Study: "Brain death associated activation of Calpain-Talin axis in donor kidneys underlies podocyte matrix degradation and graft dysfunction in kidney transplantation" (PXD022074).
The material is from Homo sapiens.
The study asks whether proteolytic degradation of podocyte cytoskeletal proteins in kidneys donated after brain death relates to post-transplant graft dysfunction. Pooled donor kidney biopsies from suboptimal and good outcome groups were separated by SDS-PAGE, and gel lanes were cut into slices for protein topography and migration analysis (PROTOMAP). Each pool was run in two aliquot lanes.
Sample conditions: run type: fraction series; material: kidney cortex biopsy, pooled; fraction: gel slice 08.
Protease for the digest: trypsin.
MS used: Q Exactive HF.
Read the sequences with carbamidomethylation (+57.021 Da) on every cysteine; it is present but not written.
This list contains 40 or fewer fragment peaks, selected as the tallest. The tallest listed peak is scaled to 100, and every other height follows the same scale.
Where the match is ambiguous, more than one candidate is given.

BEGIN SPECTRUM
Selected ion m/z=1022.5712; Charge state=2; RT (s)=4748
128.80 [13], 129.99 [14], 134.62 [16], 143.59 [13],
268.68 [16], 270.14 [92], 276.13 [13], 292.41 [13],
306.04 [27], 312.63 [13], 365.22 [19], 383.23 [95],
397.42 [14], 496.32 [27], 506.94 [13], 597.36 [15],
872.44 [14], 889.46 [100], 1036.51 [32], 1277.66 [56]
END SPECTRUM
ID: (ac)-LNLLTGLLQFPPELMFR
Confidence: 40%
Other candidates: none close
Explained peaks: b2 = 270.14, QF internal = 276.13, b3-H2O = 365.22, b3 = 383.23, b4 = 496.32, b5 = 597.36, y7-NH3 = 872.44, y7 = 889.46, y8 = 1036.51, y10 = 1277.66